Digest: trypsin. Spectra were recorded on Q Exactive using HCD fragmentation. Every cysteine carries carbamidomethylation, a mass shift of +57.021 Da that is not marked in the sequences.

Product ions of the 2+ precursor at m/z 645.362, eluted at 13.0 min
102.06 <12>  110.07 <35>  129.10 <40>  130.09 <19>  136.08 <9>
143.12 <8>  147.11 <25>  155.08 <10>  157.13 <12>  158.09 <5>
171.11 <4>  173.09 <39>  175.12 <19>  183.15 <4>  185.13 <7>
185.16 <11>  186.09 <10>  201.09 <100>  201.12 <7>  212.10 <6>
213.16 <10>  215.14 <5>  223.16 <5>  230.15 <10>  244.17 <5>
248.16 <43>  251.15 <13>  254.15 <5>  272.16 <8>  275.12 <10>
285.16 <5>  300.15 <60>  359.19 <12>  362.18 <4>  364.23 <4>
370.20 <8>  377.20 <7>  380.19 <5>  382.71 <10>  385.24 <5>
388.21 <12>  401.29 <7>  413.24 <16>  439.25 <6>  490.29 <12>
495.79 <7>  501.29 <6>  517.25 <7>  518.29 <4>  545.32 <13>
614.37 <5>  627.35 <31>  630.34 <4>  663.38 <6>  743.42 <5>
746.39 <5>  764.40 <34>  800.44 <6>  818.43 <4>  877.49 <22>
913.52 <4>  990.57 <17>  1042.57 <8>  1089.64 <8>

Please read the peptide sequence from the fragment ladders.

The precursor at m/z 645.362, charge 2+, has a neutral mass of 1288.709 Da.

y ladder (C-terminus first), start = water + proton (19.018):
y1 147.11: +128.09 = K
y2 248.16: +101.05 = T
y3 377.20: +129.04 = E
y4 490.29: +113.09 = L/I
y5 627.35: +137.06 = H
y6 764.40: +137.05 = H
y7 877.49: +113.09 = L/I
y8 990.57: +113.08 = L/I
y9 1089.64: +99.07 = V
From the last y ion to the whole peptide (MH+): 200.08 = a gap consistent with A + E

b series read N-terminus first; origin at a proton (1.007):
b2 201.09: +200.08 = a gap consistent with A + E
b3 300.15: +99.06 = V
b4 413.24: +113.09 = L/I
b6 663.38: +250.14 = a gap consistent with H + L/I
b7 800.44: +137.06 = H
b8 913.52: +113.08 = L/I
b9 1042.57: +129.05 = E
(MH+ - H2O) less the final b ion: 229.14 = a gap consistent with K + T

These singly charged ions give only part of the sequence: [200.08]VLLHHLETK. Each L may be isoleucine.

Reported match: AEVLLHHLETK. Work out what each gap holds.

200.08 = AE (calculated 200.080)
Peptide mass: 1288.714 Da (calculated).

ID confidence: 0.99
Assignments: 201.09 b2, 300.15 b3, 248.16 y2, 129.10 y1-18, 173.09 a2, 110.07 imm. H, 764.40 y6, 627.35 y5, 147.11 y1, 877.49 y7, 130.09 y1-17, 990.57 y8, 413.24 b4, 545.32 y9^2, 251.15 internal LH, 102.06 imm. E, 490.29 y4, 359.19 y3-18, 388.21 internal LHH, 185.16 internal VL-28, 213.16 internal VL, 275.12 internal HH, 230.15 y2-18, 382.71 y6^2, 1042.57 b9, 272.16 a3, 1089.64 y9, 377.20 y3, 517.25 internal HHLE, 495.79 y8^2, 800.44 b7, 501.29 internal LLHH, 439.25 y7^2, 663.38 b6, 380.19 internal HLE, 385.24 a4, 223.16 internal LH-28, 746.39 y6-18, 364.23 internal LLH, 362.18 internal HLE-18, 913.52 b8